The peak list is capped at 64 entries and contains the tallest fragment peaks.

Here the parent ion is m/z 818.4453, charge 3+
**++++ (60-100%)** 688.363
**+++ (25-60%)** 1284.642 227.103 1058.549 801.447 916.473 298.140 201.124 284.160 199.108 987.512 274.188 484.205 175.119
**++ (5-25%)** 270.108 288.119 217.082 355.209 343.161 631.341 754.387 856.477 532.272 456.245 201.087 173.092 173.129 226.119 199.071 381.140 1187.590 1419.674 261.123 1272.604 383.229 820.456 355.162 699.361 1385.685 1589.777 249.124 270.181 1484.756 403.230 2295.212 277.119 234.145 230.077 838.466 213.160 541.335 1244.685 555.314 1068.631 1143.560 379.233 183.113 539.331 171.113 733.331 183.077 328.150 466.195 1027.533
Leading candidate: VTTVLDNLIVTPEAADLGVEEVR
Match confidence: 99%
Formula: C107H181N27O38
Intensity explained: 74%
Bond coverage: 16 of 22
Neutral mass: 2452.314 Da
Stretches of unproven order: V1-T2, T3-L8
Peak assignments: 171.113 internal LG; 173.092 internal EA-CO; 173.129 a(2); 175.119 y(1); 183.077 internal EA-H2O; 183.113 b(2)-H2O; 199.108 internal TP; 201.087 internal EA; 201.124 b(2); 213.160 internal VL; 227.103 internal PE; 230.077 internal DN; 270.181 internal LGV; 274.188 y(2); 284.160 b(3)-H2O; 298.140 internal PEA; 328.150 internal TPE; 343.161 internal LDN; 383.229 b(4)-H2O; 403.230 y(3); 456.245 internal LDNL; 484.205 internal PEAAD; 532.272 y(4); 631.341 y(5); 688.363 y(6); 801.447 y(7); 838.466 b(8)-H2O; 856.477 b(8); 916.473 y(8); 987.512 y(9); 1058.549 y(10); 1068.631 b(10); 1187.590 y(11); 1284.642 y(12); 1385.685 y(13); 1484.756 y(14)

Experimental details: Digestion protease: trypsin. Instrument = Q Exactive.